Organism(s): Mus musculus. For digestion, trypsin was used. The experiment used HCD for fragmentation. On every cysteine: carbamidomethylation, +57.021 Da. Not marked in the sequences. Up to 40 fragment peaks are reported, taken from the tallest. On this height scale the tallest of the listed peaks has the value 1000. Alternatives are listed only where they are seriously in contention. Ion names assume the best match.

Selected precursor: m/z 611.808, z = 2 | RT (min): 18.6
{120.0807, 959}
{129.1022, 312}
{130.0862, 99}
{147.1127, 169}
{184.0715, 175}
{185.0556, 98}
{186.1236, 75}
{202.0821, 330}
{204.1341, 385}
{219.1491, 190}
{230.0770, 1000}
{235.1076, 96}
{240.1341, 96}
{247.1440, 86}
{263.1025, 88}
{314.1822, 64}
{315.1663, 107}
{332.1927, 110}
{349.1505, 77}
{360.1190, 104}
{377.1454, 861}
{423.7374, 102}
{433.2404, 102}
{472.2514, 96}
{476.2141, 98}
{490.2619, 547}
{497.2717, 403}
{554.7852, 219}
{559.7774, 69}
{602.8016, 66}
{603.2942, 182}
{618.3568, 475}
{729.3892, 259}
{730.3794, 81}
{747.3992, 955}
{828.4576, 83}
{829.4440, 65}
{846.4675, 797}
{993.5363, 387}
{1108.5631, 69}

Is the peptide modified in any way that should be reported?
The answer is no.

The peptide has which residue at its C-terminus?
Lysine, i.e. K.

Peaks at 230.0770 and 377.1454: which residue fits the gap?
gap=147.0684; residue=phenylalanine (F); residue mass=147.0684

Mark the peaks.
{"147.1127": "y1 +K", "204.1341": "y2 +G", "332.1927": "y3 +Q", "433.2404": "y4 +T", "490.2619": "y5 +G", "618.3568": "y6 +K", "747.3992": "y7 +E", "846.4675": "y8 +V", "423.7374": "y8++", "993.5363": "y9 +F", "497.2717": "y9++", "1108.5631": "y10 +D", "554.7852": "y10++", "230.0770": "b2 +ND", "377.1454": "b3 +F", "476.2141": "b4 +V", "129.1022": "y1-H2O", "130.0862": "y1-NH3", "186.1236": "y2-H2O", "314.1822": "y3-H2O", "315.1663": "y3-NH3", "472.2514": "y5-H2O", "729.3892": "y7-H2O", "730.3794": "y7-NH3", "828.4576": "y8-H2O", "829.4440": "y8-NH3", "360.1190": "b3-NH3", "202.0821": "a2", "349.1505": "a3", "602.8016": "prec-H2O++", "603.2942": "prec-NH3++", "219.1491": "internal-FV-CO", "235.1076": "internal-DF-CO", "247.1440": "internal-FV", "263.1025": "internal-DF", "120.0807": "imm(F)"}

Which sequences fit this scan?
NDFVEKGTQGK (very high, 99%)

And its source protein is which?
Alpha-1-antitrypsin 1-1 (Serpina1a, P07758), residues 176 to 186; number of other genes with the same peptide: 4.

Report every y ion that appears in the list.
y1, y2, y3, y4, y5, y6, y7, y8, y9 and y10.

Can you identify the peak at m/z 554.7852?
m/z 554.7852 is assigned as y10++, that is, the last 10 residues (DFVEKGTQGK), charge 2+.

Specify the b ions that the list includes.
b2, b3 and b4.